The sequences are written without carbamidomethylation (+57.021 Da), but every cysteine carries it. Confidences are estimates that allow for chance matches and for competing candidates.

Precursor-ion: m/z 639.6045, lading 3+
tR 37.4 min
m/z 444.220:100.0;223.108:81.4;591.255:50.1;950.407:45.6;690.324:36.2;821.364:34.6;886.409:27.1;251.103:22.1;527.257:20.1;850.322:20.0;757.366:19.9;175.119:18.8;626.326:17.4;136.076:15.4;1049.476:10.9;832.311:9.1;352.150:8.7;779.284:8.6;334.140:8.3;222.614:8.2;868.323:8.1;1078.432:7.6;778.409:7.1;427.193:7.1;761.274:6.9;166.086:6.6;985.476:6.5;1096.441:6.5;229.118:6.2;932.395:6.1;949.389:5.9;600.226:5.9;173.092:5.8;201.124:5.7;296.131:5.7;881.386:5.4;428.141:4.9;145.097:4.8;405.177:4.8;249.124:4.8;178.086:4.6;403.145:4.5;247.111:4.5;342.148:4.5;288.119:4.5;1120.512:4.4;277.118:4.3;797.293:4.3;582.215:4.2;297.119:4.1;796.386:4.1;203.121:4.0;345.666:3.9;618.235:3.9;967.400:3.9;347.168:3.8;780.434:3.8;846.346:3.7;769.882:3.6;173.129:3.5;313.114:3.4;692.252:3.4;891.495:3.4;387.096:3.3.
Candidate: SYTADDGSAVEMVM(+15.99)PGDR, 0.99
Elemental formula: C77H121N21O32S2
Precursor mass error: -0.6 ppm
Bonds covered: 11 of 17
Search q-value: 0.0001
Precursor neutral mass: 1915.792 Da
Assigned peaks:
imm Y	136.076
int TA-CO	145.097
int TA	173.092
y1	175.119
int VE-CO	201.124
y4(2+)	222.614
a2	223.108
int VE	229.118
int VM(+15.99)	247.111
b2	251.103
int TAD	288.119
y5(2+)	296.131
b3-H2O	334.140
y6(2+)	345.666
y3	347.168
b3	352.150
int TADD	403.145
b4-H2O	405.177
y4-NH3	427.193
y4	444.220
y5-CH4SO	527.257
y5	591.255
y6-CH4SO	626.326
y6	690.324
b7-H2O	692.252
y7-CH4SO	757.366
b8-H2O	779.284
b8	797.293
y7	821.364
b9-H2O	850.322
y8-CH4SO	886.409
y8-H2O	932.395
b10-H2O	949.389
y8	950.407
b10	967.400
y9-CH4SO	985.476
y9	1049.476
b11-H2O	1078.432
b11	1096.441
y10	1120.512

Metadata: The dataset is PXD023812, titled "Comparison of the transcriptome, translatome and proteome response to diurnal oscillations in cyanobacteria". Derived from Synechocystis sp. PCC 6803 substr. GT-I. Experimental condition: strain: PCC 6803 substrain GT-I; material: cells; medium: BG-11; setting: turbidostat photobioreactor, artificial day-night light regime, 7% CO2. Enzymatic digestion was performed using trypsin. MS2 spectra: HCD, acquired on Q Exactive HF.